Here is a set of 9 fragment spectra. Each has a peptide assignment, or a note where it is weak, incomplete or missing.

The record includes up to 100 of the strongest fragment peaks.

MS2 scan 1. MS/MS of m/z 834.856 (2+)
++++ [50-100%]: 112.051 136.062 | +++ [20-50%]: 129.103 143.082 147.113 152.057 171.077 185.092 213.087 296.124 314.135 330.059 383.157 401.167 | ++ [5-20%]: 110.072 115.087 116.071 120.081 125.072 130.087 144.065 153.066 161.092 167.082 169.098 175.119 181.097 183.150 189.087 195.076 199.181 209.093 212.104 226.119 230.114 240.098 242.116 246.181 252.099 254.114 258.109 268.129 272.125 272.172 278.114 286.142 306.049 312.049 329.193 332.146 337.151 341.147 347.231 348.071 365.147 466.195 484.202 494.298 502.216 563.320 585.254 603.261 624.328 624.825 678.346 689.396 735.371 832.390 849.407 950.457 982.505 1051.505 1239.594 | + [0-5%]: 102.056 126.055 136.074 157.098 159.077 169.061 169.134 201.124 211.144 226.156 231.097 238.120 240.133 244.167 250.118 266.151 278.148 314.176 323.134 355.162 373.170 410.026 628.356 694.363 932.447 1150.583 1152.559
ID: [+42.0106]-TSTSTTTNGDS[+79.9663]FTVK
Match confidence: firm, 99%
Calculated monoisotopic mass: 1667.6927 Da; Share of listed intensity explained: 32%
What each peak is:
a1	116.071
imm. F	120.081
y1-H2O	129.103
y1-NH3	130.087
b1	144.065
y1	147.113
b2-H2O	213.087
b2	231.097
y2	246.181
b3-H2O	314.135
b3	332.146
y3	347.231
b4-H2O	401.167
y4	494.298
b5-H2O	502.216
y5-H3PO4	563.320
b6-H2O	603.261
y6-H3PO4	678.346
y7-H3PO4	735.371
y8-H3PO4	849.407
y9-H3PO4	950.457
y10-H3PO4	1051.505
y11-H3PO4	1152.559
y12-H3PO4	1239.594

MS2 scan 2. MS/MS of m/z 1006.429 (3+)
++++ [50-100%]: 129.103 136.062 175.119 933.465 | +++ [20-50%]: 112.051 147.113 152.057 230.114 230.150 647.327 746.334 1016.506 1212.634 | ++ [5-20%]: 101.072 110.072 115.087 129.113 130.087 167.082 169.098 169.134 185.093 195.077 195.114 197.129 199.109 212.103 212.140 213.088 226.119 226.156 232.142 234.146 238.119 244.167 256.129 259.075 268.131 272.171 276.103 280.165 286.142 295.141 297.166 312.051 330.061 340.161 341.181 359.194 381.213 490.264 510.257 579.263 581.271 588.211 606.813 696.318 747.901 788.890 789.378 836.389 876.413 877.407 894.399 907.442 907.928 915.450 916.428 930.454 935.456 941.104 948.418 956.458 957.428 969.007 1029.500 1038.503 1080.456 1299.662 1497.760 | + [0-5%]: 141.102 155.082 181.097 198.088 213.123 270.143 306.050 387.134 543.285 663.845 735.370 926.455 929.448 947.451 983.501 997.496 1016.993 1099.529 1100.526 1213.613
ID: TKEGNTDPSSTS[+79.9663]HPTSPVT[+79.9663]PTSASSLDR
Match confidence: tentative, 40%
Could also be: TKEGNTDPS[+79.9663]STSHPTSPVT[+79.9663]PTSASSLDR (speculative, 15%); TKEGNTDPSS[+79.9663]TSHPTSPVT[+79.9663]PTSASSLDR (speculative, 10%); TKEGNTDPSST[+79.9663]SHPTSPVT[+79.9663]PTSASSLDR (speculative, 10%)
What each peak is, assuming the first:
imm. H	110.072
imm. R	129.113
y1	175.119
b2-H2O	212.140
b2-NH3	213.123
b2	230.150
int(PTS-H2O)	268.131
int(PTS)	286.142
b3-H2O	341.181
b3	359.194
y4	490.264
y12-H3PO4^2	606.813
y7	735.370
b7	746.334
y9-H2O	915.450
y9	933.465
y10-H3PO4	1016.506
y12-H3PO4	1212.634
y13-H3PO4	1299.662
y15-H3PO4	1497.760

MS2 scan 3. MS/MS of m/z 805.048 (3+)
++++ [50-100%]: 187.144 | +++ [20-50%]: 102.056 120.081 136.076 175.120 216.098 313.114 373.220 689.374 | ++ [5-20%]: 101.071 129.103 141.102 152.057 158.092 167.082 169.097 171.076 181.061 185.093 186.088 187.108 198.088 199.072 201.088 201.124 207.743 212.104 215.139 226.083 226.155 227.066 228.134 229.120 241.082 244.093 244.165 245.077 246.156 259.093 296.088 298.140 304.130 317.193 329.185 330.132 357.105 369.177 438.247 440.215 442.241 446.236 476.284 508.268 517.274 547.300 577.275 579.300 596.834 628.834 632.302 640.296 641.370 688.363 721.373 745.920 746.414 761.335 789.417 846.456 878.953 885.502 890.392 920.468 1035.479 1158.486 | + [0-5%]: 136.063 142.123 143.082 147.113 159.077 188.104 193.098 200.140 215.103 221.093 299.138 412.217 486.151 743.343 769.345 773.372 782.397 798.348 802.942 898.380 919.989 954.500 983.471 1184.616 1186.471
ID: KPS[+79.9663]IAPSTTSTNLDMTPDSLTR
Match confidence: fair, 70%
Could also be: KPSIAPS[+79.9663]TTSTNLDMTPDSLTR (speculative, 5%)
What each peak is, assuming the first:
y1-NH3	158.092
y1	175.120
b2	226.155
y4	476.284
b5	577.275
y6	688.363
b7-H2O	743.343
y7	789.417
y9	1035.479

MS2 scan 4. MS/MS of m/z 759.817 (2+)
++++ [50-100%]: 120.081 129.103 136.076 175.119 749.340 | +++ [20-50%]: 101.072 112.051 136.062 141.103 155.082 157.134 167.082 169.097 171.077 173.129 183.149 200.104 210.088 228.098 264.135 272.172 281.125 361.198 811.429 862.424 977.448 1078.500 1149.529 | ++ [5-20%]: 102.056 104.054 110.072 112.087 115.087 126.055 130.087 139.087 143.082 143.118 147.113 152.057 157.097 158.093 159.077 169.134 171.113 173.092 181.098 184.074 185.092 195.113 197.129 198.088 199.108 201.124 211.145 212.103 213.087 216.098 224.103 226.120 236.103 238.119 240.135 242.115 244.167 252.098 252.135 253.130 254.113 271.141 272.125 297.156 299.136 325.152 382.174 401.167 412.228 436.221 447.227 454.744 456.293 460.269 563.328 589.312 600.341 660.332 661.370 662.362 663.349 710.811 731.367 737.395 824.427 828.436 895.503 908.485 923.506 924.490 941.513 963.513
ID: TS[+79.9663]TATDLC[+57.0215]EVWR
Match confidence: fair, 75%
Could also be: T[+79.9663]STATDLC[+57.0215]EVWR (speculative, 15%); TST[+79.9663]ATDLC[+57.0215]EVWR (speculative, 5%)
What each peak is, assuming the first:
imm. E	102.056
imm. R-NH3	112.087
y1-NH3	158.093
b2-H3PO4	171.077
y1	175.119
b3-H3PO4	272.125
y2	361.198
y3	460.269
y4	589.312
y5	749.340
y6	862.424
y7	977.448
y8	1078.500
y9	1149.529

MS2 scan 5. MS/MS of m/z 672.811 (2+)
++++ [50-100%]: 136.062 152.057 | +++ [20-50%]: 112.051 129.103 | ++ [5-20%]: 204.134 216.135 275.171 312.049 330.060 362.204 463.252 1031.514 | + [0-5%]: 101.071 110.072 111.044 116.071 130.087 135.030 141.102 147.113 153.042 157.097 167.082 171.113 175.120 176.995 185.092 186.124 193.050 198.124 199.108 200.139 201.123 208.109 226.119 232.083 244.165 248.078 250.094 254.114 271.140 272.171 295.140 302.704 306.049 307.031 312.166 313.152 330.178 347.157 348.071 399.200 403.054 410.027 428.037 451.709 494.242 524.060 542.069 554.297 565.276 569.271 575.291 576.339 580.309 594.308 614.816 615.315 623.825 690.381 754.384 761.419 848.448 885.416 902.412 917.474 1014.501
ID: SKNS[+79.9663]SANLTSAGK
Match confidence: good, 95%
Calculated monoisotopic mass: 1343.6082 Da; Share of listed intensity explained: 32%; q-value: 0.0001
What each peak is:
y1-H2O	129.103
y1-NH3	130.087
y1	147.113
y2-H2O	186.124
b2-H2O	198.124
b2-NH3	199.108
y2	204.134
b2	216.135
y3	275.171
b3-H2O	312.166
b3-NH3	313.152
b3	330.178
y4	362.204
b4-H3PO4	399.200
y5	463.252
y6	576.339
y12-H3PO4^2	580.309
prec-H3PO4^2	623.825
y7	690.381
y8	761.419
y9	848.448
y10-H3PO4	917.474
y11-H3PO4	1031.514

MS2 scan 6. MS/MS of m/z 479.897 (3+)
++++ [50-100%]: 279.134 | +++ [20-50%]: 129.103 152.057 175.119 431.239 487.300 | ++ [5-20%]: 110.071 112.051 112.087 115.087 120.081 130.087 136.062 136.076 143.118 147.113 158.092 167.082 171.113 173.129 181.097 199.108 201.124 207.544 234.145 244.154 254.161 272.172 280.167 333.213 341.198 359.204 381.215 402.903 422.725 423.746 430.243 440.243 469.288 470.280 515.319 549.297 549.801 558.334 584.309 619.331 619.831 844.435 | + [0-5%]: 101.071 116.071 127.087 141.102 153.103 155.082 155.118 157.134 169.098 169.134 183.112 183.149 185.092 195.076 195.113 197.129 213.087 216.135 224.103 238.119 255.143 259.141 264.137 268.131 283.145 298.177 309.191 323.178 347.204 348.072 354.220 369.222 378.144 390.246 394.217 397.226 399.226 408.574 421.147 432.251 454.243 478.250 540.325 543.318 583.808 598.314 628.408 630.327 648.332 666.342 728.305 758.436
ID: KKNSSS[+79.9663]LS[+79.9663]LVSK
Match confidence: tentative, 40%
Could also be: KKNSS[+79.9663]SLS[+79.9663]LVSK (speculative, 25%); KKNS[+79.9663]SSLS[+79.9663]LVSK (speculative, 15%)
What each peak is, assuming the first:
b2^2	129.103
y1-NH3	130.087
y1	147.113
y2-H2O	216.135
y2	234.145
y3	333.213
b3-NH3	354.220
y5-H3PO4	515.319
y6-H3PO4	628.408

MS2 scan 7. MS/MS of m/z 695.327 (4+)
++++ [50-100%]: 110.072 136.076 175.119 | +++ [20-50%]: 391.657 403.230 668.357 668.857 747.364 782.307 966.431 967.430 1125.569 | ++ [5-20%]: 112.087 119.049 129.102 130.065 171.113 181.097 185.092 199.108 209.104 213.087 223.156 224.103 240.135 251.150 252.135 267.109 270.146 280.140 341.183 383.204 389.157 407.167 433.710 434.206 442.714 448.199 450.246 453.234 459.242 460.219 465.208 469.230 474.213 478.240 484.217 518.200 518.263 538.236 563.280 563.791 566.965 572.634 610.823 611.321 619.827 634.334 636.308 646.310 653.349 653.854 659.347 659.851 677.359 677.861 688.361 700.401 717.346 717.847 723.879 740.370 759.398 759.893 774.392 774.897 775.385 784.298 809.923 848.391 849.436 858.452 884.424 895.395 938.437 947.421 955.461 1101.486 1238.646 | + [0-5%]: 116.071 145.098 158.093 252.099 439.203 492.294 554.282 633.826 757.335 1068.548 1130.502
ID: [+42.0106]-S[+79.9663]SAHEKETAPTAAHIGLAHTQDVER
Match confidence: tentative, 50%
Could also be: [+42.0106]-SS[+79.9663]AHEKETAPTAAHIGLAHTQDVER (speculative, 35%); [+42.0106]-SSAHEKET[+79.9663]APTAAHIGLAHTQDVER (speculative, 15%)
What each peak is, assuming the first:
imm. H	110.072
imm. R-NH3	112.087
y1-NH3	158.093
y1	175.119
int(TAP-H2O)	252.135
int(TAP)	270.146
int(AAH)	280.140
int(APTA)	341.183
y3	403.230
b4-H3PO4	407.167
y7-H2O^2	433.710
y7-NH3^2	434.206
y7^2	442.714
y12^3	459.242
y8-H2O^2	469.230
y8^2	478.240
y4	518.263
y10-H2O^2	554.282
y10^2	563.280
y16^3	572.634
y11-H2O^2	610.823
y11-NH3^2	611.321
y11^2	619.827
y5	646.310
y12^2	688.361
y13^2	723.879
y6	747.364
y14^2	759.398
y14^2 13C	759.893
y15^2	809.923
y16-H2O^2	849.436
y16^2	858.452
y7	884.424
y8-NH3	938.437
y8	955.461
y9	1068.548
y10	1125.569
y11	1238.646

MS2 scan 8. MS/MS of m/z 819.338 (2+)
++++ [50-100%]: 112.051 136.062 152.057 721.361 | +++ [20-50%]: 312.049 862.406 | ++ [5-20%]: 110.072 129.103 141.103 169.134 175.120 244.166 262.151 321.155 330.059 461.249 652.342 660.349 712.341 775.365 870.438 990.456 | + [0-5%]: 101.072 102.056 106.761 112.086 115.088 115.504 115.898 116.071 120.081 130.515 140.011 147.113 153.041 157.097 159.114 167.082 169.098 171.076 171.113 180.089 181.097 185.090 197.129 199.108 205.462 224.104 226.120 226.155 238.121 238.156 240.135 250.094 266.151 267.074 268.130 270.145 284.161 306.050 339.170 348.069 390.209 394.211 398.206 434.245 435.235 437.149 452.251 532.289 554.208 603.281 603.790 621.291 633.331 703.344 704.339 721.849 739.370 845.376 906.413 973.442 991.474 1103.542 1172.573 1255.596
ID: S[+79.9663]VTS[+79.9663]LQSDQAAQSR
Match confidence: good, 85%
Calculated monoisotopic mass: 1636.6495 Da; Share of listed intensity explained: 19%
What each peak is:
imm. Q	101.072
imm. R-NH3	112.086
a1	140.011
b2-H3PO4	169.098
y1	175.120
y2	262.151
b2	267.074
b3-H3PO4	270.145
y3	390.209
b4-H3PO4	437.149
y4	461.249
y5	532.289
y6	660.349
y7	775.365
y8-NH3	845.376
y8	862.406
y9-NH3	973.442
y9	990.456
y10	1103.542
y11-H3PO4	1172.573

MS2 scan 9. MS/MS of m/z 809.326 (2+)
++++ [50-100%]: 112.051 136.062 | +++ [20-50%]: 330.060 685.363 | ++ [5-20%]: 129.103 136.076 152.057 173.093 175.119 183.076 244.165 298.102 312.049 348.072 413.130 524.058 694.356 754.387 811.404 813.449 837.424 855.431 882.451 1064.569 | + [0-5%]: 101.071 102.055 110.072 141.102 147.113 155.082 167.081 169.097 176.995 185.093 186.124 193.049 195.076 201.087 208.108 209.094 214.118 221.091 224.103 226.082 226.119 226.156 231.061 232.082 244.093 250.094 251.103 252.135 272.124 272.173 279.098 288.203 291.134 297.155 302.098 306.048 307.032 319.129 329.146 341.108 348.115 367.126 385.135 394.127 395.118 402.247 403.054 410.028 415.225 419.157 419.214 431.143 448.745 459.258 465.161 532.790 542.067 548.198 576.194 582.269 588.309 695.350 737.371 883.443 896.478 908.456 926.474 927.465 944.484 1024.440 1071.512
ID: EADDYATS[+79.9663]PGENIR
Match confidence: good, 95%
Calculated monoisotopic mass: 1616.6356 Da; Share of listed intensity explained: 23%
What each peak is:
a1	102.055
imm. Y	136.076
a2	173.093
y1	175.119
b2-H2O	183.076
b2	201.087
y2	288.203
b3-H2O	298.102
int(ADD)	302.098
int(DDY)	394.127
y3	402.247
b4-H2O	413.130
b4	431.143
int(ADDY)	465.161
b5-H2O	576.194
y5	588.309
y6	685.363
y7-H3PO4	754.387
y8-H3PO4	855.431
y9-H3PO4	926.474
y9	1024.440

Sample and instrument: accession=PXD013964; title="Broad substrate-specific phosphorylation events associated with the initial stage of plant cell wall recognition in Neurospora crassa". This one is from Neurospora crassa. Digestion protease: trypsin. The mass spectrometer used for acquisition was Q Exactive.